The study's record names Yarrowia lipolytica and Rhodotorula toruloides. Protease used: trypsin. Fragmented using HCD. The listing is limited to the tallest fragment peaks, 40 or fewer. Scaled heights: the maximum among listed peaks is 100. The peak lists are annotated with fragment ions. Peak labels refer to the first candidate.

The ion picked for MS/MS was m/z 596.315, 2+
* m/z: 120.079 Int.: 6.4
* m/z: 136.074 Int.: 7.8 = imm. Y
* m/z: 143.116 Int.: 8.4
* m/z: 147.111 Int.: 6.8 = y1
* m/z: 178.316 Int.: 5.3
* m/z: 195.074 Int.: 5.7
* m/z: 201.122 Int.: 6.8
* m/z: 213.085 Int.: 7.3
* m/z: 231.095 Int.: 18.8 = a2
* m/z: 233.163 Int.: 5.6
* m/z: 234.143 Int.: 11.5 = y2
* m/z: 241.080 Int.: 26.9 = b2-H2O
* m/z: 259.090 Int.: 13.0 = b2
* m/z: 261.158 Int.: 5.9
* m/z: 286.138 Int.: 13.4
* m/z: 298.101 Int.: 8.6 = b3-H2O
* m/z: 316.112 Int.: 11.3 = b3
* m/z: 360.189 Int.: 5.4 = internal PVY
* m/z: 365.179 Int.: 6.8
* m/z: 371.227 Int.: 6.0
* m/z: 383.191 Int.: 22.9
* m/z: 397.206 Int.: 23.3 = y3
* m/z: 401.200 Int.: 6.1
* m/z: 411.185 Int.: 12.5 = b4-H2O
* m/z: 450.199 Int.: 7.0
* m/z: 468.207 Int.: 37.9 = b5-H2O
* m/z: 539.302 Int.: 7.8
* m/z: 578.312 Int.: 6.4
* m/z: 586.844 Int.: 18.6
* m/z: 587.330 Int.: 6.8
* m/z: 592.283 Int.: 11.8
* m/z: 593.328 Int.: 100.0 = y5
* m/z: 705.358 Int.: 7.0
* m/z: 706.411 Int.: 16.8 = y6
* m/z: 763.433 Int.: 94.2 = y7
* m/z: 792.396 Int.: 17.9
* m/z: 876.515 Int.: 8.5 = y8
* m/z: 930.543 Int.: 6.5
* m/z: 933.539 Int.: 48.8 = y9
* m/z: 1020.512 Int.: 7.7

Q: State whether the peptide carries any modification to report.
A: No.

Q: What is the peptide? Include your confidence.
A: EEGLGLPVYSK
Conf.: high

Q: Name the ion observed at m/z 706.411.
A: m/z 706.411 is labelled y6, which refers to the last 6 residues (LPVYSK), charge 1+.